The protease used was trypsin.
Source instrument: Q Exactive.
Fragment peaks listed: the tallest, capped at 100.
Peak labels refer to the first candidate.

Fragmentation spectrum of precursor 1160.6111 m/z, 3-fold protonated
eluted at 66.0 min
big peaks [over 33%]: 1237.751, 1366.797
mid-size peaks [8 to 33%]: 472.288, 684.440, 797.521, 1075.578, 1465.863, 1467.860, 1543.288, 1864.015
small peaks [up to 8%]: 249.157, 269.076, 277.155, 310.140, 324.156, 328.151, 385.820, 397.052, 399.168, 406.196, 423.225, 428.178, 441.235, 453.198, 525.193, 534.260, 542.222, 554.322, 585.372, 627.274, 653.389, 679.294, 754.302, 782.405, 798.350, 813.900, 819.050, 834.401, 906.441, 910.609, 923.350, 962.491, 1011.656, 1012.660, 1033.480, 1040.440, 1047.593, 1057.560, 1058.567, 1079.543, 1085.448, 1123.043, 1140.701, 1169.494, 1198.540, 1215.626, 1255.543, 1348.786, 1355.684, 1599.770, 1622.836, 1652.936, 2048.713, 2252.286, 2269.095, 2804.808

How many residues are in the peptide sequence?
30 residues.

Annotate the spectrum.
472.288 y4; 585.372 y5; 684.440 y6; 797.521 y7; 910.609 y8; 1011.656 y9; 1140.701 y10; 1237.751 y11; 1366.797 y12; 1465.863 y13; 1864.015 y16; 277.155 b2; 406.196 b3; 834.401 b7; 962.491 b8; 1075.578 b9; 1348.786 y12-H2O; 1057.560 b9-H2O; 1599.770 b14-NH3; 249.157 a2; 310.140 internal PET-H2O; 328.151 internal PET; 399.168 internal PDW; 428.178 internal PESN; 441.235 internal PETI; 542.222 internal PESNN; 554.322 internal PETIL; 627.274 internal PDWVE; 653.389 internal PETILV

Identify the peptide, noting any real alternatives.
LYEANKDKIPESNNPDWVEPETILVIPSIR [confident, 99%]

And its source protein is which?
Membrane protein TmpB (FUT82_12895, A0AAE6IVN6, Treponema phagedenis), residues 325 to 354.